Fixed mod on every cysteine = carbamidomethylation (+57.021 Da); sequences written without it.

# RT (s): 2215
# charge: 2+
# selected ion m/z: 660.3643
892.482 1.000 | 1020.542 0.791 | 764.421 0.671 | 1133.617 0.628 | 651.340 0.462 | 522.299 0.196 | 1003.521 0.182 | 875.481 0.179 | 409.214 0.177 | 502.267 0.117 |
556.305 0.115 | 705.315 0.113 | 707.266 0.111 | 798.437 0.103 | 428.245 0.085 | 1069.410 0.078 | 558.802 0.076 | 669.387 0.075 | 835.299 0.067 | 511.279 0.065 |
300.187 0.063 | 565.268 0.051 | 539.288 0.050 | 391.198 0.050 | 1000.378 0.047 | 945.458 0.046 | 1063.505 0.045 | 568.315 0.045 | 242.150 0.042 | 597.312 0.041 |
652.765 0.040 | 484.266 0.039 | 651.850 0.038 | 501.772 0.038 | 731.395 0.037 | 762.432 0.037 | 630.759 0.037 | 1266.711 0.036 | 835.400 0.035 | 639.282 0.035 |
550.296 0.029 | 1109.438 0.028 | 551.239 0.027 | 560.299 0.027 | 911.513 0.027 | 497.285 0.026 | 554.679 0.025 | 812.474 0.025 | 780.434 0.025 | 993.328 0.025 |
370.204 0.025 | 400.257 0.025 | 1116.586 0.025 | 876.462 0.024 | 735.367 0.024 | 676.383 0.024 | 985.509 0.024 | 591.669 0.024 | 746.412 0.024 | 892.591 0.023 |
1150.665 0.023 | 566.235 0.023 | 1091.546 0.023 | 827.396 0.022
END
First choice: SVLQQLELFSR (secure)
Elemental formula: C59H98N16O18 | Monoisotopic mass: 1318.7245 Da | Cleavages seen: 7 of 10 | Protein match: Vesicular-fusion protein SEC18 (PDIGIT_LOCUS8589, A0A9W4UG11) | Position in protein: 721-731 | Observed mass: 1318.714 Da
Fragment matches: 242.150 -> internal-LQ, 300.187 -> b3, 370.204 -> internal-LQQ, 391.198 -> y3-H2O, 409.214 -> y3, 428.245 -> b4, 501.772 -> y8-H2O++, 502.267 -> y8-NH3++, 522.299 -> y4, 539.288 -> b5-NH3, 556.305 -> b5, 558.802 -> y9-NH3++, 651.340 -> y5, 651.850 -> parent-NH3++, 669.387 -> b6, 746.412 -> y6-H2O, 764.421 -> y6, 798.437 -> b7, 892.482 -> y7, 911.513 -> b8, 1003.521 -> y8-NH3, 1020.542 -> y8, 1116.586 -> y9-NH3, 1133.617 -> y9

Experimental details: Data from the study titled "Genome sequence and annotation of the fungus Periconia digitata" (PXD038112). The sample was taken from Periconia digitata. The enzyme used for digestion was trypsin. The instrument in this experiment was timsTOF Pro.